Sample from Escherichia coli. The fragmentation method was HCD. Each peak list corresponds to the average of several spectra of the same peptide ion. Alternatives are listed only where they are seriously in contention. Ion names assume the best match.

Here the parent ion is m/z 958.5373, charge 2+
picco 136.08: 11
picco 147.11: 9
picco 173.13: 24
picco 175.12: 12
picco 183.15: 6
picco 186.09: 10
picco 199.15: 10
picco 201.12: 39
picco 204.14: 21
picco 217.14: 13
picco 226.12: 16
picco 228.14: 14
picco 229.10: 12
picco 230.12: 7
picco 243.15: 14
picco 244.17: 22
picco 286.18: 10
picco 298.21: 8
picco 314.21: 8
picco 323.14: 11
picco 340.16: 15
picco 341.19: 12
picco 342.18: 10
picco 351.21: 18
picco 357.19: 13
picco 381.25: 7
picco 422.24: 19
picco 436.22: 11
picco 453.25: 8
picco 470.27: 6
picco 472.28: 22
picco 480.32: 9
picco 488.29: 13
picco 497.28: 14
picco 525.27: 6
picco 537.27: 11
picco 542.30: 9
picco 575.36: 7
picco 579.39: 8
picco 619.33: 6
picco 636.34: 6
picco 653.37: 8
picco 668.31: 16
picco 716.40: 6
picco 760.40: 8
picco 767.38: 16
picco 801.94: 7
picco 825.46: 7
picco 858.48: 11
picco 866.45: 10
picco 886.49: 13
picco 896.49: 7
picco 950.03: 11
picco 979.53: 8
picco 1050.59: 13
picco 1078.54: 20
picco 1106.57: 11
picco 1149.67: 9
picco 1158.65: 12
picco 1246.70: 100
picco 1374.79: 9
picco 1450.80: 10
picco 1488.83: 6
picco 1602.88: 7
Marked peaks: y1 147.11; y2 204.14; y3 351.21; y4 422.24; y5 537.27; y6 668.31; y7 767.38; y8 866.45; y9 979.53; y12 1246.70; y13 1374.79; y14 1488.83; y15 1602.88; y15²⁺ 801.94; y16²⁺ 858.48; b2 201.12; b3 314.21; b5 542.30; b11²⁺ 575.36; b5-NH3 525.27; b6-NH3 653.37; a2 173.13; prec-NH3²⁺ 950.03; internal VV 199.15; internal IN 228.14; internal NN 229.10; internal NK 243.15; internal INN 342.18; internal NNK 357.19; internal PVAL 381.25; internal INNK 470.27; internal PVALV 480.32; internal PVALVV 579.39
Ranking:
1) TVINNKPVALVVMDAFGK - confident, 99%
PTMs: none
Chemical formula: C87H146N22O24S
Theoretical neutral mass: 1915.0601 Da
Intensity explained: 58%
Cleavages seen: 14 of 17